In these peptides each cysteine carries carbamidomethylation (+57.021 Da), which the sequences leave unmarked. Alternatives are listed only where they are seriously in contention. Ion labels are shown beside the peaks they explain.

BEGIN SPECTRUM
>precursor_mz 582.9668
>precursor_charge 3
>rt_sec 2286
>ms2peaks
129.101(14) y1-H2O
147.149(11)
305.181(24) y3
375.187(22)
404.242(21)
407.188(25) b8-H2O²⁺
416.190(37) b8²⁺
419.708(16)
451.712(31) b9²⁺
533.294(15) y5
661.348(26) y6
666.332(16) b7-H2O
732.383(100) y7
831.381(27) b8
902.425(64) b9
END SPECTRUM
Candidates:
1) AGIHGFTM(ox)ALAQEVASK (confidence 90%)
Chemical formula: C76H123N21O24S
Precursor error: +0.9 ppm
Cleavages seen: 6 of 16
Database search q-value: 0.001
Residues whose order the peaks leave open: A1-M8, E13-V14, A15-K17

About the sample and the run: The proteins were cleaved with trypsin. Fragmentation was carried out by HCD, with Orbitrap Exploris 480 as the instrument.